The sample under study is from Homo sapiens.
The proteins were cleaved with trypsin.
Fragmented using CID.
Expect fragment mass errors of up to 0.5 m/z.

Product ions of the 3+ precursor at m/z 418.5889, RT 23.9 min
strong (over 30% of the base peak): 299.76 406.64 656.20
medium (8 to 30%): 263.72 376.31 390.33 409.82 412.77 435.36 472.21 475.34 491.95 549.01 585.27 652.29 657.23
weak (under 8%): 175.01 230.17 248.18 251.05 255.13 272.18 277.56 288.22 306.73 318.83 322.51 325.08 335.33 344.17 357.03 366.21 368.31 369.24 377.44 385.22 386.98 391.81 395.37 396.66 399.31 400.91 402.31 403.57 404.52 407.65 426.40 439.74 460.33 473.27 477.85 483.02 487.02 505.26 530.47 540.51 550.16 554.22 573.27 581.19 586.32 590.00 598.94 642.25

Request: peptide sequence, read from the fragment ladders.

The precursor m/z of 418.5889 at charge 3+ translates to a neutral mass of 1252.745 Da.

Reading the y ions from the C-terminus, with water plus a proton (19.018) as the start:
y1 175.01: +155.99 = R
y2 272.18: +97.17 = P
y3 385.22: +113.04 = L/I
y4 472.21: +86.99 = S
y5 585.27: +113.06 = L/I
y6 656.20: +70.93 = A
Beyond the last y ion, up to the whole peptide (MH+): 597.55 = an unread stretch

Sequence with mass gaps: (597.55 Da)ALSLPR. I and L are not distinguished.

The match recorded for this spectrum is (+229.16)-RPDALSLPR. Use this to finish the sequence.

The gap of 597.55 is (+229.16)-RPD, calculated 597.344.
Total: 1252.745 Da calculated, 1252.745 Da from the precursor.

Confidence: 99%
Labelled peaks:
m/z 175.01: y1
m/z 272.18: y2
m/z 299.76: b3^2
m/z 385.22: y3
m/z 412.77: parent-H2O^3
m/z 435.36: b6^2
m/z 472.21: y4
m/z 473.27: y4+i
m/z 491.95: b7^2
m/z 585.27: y5
m/z 586.32: y5+i
m/z 656.20: y6
m/z 657.23: y6+i